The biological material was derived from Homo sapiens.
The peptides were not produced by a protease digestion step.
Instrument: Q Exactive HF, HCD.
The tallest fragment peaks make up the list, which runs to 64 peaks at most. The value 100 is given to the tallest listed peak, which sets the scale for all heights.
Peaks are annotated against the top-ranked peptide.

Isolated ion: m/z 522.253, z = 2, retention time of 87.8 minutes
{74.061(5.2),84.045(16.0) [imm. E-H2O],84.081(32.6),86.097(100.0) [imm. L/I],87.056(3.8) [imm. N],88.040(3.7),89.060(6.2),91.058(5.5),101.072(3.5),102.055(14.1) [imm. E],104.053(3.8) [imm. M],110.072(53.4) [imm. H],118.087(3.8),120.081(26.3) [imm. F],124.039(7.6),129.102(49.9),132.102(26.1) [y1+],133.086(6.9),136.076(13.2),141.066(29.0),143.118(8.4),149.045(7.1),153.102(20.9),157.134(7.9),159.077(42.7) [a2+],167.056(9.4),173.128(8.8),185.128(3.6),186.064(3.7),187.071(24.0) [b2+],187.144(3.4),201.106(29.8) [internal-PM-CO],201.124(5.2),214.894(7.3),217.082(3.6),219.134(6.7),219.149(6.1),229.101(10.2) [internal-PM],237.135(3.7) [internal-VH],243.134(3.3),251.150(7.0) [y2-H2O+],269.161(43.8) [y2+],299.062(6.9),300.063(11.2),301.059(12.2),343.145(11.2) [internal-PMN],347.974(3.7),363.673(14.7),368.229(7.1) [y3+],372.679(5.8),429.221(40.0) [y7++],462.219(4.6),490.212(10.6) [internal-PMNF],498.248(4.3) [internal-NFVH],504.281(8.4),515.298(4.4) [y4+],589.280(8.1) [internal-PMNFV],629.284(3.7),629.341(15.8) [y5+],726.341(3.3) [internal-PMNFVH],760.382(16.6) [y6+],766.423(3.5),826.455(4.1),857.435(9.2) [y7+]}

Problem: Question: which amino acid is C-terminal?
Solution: That is leucine or isoleucine (L/I).

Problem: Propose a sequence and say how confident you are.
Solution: GEPMNFVHL 0.99

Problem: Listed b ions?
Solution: b2.

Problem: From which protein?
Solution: CDC42 small effector protein 1 (CDC42SE1, Q9NRR8), residues 31 to 39.

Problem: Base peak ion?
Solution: The ion imm. L/I gives the peak at m/z 86.097; it corresponds to the immonium ion of leucine or isoleucine.